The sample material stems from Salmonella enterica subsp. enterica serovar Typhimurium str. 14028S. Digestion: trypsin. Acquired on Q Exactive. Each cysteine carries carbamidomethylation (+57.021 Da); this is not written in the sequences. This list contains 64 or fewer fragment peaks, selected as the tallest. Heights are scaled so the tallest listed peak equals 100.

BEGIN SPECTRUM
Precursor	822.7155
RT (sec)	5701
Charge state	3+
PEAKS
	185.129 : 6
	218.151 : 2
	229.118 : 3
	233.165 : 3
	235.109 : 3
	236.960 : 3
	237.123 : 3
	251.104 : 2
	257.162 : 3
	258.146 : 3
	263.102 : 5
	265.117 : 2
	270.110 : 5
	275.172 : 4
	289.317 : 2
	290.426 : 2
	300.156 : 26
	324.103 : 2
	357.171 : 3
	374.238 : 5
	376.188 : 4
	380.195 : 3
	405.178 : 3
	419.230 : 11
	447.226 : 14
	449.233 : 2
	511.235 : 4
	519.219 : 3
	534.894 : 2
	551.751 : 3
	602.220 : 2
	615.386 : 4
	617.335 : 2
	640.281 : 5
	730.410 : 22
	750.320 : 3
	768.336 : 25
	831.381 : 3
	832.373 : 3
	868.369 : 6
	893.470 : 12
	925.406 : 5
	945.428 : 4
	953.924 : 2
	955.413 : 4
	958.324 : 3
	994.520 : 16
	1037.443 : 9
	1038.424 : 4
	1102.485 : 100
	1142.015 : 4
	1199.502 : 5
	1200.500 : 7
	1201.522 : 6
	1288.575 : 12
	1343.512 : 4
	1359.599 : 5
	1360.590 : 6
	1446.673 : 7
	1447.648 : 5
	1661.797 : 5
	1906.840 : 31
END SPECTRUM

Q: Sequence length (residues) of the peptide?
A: Residue count: 24.

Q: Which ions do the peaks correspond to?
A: b_2+ at 185.129, y_2+ at 218.151, internal LD at 229.118, internal DF-CO at 235.109, internal ASV at 258.146, internal DF at 263.102, b_3+ at 300.156, internal LDF at 376.188, a_4+ at 419.230, b_4+ at 447.226, y_10++ at 551.751, b_6+ at 617.335, y_16++ at 831.381, y_8+ at 868.369, y_18++ at 925.406, y_19++ at 953.924, y_10+ at 1102.485, y_12+ at 1288.575, y_13+ at 1359.599, y_14+ at 1446.673, y_19+ at 1906.840

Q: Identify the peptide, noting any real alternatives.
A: ALDFIGGMNTSASVPHSMDESTAK (very strong)

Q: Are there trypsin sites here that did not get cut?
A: None were missed.

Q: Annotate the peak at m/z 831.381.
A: m/z 831.381 represents y_16++, namely the last 16 residues (NTSASVPHSMDESTAK), charge 2+.